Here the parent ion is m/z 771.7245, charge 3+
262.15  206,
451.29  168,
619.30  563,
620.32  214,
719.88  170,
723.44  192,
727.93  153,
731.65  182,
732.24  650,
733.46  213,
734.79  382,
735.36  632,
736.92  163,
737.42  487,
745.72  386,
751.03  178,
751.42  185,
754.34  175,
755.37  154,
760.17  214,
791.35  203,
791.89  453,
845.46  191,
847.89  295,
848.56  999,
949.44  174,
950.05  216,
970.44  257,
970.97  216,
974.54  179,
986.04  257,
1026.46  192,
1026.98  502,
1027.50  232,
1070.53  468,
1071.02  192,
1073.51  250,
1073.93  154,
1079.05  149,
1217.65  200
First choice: [TMTpro]-GTATMTTEGGQELIDELSR [highly likely]
Modified residues: a TMTpro tag on the N-terminus
Chemical formula: C89[13C]7H162N24[15N]2O37S
Calculated mass: 2312.1490 Da
Precursor error: +1.1 ppm
Share of listed intensity explained: 32%
Backbone bonds with an ion: 6 of 18
From protein: Putative oxidoreductase (KY5_3731c, A0A291QAM4)
Neutral mass: 2312.152 Da
Residues whose order the peaks leave open: G1-Q11, D15-E16, S18-R19
Fragment matches:
262.15,y2
619.30,y5
620.32,y5 M+1
732.24,y6
734.79,b12++
791.35,b13++
845.46,y7
847.89,b14++
970.44,b16++
974.54,y8
1026.98,b17++

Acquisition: Biological source: Streptomyces formicae. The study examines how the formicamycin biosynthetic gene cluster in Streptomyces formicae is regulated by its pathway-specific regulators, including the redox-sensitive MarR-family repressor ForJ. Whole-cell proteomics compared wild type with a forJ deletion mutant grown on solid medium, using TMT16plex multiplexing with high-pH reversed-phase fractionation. The sample: material: whole-cell biomass; medium: SFM agar; time: 5 days growth. Cleavage enzyme: trypsin. Which instrument and fragmentation? Orbitrap Eclipse and CID. Fragment m/z values are accurate only to about 0.5.